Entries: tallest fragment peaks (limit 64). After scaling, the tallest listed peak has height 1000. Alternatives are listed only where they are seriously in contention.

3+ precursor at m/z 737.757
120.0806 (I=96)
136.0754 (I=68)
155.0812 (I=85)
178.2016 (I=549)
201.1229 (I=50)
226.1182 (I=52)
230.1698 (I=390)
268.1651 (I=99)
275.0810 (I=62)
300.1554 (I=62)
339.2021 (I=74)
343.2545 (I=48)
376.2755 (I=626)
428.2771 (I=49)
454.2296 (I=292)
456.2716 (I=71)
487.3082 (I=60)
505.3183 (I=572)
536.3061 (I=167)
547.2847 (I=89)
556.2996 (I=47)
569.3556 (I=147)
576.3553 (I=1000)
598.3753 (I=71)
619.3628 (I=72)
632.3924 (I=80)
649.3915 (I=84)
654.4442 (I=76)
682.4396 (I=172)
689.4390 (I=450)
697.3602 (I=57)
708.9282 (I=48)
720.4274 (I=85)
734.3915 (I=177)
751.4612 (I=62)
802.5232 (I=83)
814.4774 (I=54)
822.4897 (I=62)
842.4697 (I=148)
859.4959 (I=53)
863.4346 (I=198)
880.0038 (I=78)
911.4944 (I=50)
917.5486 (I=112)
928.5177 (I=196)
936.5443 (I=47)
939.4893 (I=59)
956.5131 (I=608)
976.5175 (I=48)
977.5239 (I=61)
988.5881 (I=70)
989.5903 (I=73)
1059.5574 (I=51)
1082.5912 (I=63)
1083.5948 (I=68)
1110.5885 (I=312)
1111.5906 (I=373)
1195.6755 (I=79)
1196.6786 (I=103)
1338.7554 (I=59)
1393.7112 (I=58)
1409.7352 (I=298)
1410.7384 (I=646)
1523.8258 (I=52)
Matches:
#1 RWLLLC(cam)NPGLADLIAEK(tmt) [high, 99%]
Theoretical neutral mass: 2210.2448 Da | Explained intensity: 67% | Bond coverage: 13 of 16 | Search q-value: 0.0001 | Neutral mass: 2210.249 Da | Order taken from the database: R1-L3, P8-G9
Peak annotations: internal-PG at 155.0812; whole tag at 230.1698; internal-PGL at 268.1651; internal-C(cam)N at 275.0810; internal-LAD at 300.1554; internal-PGLA at 339.2021; y1 at 376.2755; a3 at 428.2771; internal-PGLAD at 454.2296; b3 at 456.2716; y2-H2O at 487.3082; y2 at 505.3183; b9-NH3²⁺ at 547.2847; b4 at 569.3556; y3 at 576.3553; a5 at 654.4442; b5 at 682.4396; y4 at 689.4390; y5 at 802.5232; a6 at 814.4774; b6 at 842.4697; y6 at 917.5486; a7 at 928.5177; b7-NH3 at 939.4893; b7 at 956.5131; y7 at 988.5881; y7 13C at 989.5903; a9 at 1082.5912; a9 13C at 1083.5948; b9 at 1110.5885; b9 13C at 1111.5906; b12 at 1409.7352

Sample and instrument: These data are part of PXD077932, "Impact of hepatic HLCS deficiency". The origin of the sample is Mus musculus. Recorded for this sample: run type: fraction series; material: liver; genotype: Hlcs floxed; time: 24 h fasted; tmt mix: eGFP-injected control and iCre-injected Hlcs liver knockout; fraction: 11. Protein cleavage by trypsin. The fragmentation method was HCD, and the measurements were made on Orbitrap Fusion Lumos.